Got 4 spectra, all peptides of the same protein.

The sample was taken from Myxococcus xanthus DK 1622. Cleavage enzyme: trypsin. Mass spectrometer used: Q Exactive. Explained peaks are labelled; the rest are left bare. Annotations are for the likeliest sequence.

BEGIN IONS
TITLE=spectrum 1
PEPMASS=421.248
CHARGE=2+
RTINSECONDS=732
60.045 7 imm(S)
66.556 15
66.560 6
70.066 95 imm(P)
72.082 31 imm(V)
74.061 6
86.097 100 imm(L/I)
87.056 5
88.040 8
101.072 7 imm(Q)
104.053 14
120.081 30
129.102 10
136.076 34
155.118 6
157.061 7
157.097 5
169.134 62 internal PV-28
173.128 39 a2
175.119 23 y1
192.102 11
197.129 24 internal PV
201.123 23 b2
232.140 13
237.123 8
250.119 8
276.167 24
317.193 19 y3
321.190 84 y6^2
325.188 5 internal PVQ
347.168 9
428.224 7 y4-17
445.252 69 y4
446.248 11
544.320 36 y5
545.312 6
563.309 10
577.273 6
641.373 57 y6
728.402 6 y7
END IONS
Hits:
  LSPVQAAR (confidence 99%)

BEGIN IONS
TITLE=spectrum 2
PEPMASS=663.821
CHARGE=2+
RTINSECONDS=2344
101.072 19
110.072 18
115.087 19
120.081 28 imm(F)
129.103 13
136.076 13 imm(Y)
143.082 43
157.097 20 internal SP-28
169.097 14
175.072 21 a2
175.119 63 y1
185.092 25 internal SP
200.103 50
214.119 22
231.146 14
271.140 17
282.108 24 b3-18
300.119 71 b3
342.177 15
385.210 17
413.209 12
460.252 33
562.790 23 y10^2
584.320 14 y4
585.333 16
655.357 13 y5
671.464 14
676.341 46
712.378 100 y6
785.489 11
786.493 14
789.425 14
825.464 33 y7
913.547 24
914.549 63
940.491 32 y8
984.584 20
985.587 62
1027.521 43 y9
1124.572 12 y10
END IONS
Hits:
  DSPSDIGAFYVR (confidence 99%)
Probably co-isolated: AAAQAGADVIAVIR (2+, m/z 663.38): 143.082 [b2], 214.119 [b3], 342.177 [b4], 785.489 [y7], 913.547 [y9], 984.584 [y10]

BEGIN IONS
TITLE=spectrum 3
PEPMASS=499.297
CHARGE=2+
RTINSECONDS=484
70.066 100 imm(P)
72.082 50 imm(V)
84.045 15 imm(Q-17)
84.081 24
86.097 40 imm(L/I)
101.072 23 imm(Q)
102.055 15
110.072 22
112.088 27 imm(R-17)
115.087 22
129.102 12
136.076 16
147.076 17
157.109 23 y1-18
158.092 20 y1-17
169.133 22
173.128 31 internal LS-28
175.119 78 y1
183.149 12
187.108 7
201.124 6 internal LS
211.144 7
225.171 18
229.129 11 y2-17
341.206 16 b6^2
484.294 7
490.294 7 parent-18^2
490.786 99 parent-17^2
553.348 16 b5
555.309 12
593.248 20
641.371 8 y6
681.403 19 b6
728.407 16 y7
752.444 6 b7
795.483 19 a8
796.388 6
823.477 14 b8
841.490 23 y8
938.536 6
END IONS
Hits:
  RLSPVQAAR (confidence 99%)

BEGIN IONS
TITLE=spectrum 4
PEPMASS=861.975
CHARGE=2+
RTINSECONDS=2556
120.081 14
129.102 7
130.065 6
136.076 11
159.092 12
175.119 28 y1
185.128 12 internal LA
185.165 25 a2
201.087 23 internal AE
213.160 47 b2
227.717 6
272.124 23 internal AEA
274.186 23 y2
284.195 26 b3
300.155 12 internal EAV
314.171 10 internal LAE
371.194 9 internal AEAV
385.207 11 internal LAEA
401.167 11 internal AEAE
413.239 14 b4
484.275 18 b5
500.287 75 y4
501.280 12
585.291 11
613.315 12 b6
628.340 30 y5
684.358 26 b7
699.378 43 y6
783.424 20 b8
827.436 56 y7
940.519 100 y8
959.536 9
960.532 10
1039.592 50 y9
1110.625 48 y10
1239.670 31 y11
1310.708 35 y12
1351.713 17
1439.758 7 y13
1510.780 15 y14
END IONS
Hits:
  VLAEAEAVLQAQPEVR (confidence 99%)

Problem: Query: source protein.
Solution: Efflux transporter, HAE1 family, inner membrane component (MXAN_5032, Q1D2D6).

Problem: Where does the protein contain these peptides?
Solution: RLSPVQAAR (426-434), LSPVQAAR (427-434), VLAEAEAVLQAQPEVR (587-602), DSPSDIGAFYVR (776-787).

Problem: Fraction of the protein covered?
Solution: Coverage: 37 of 1048 residues, 4%.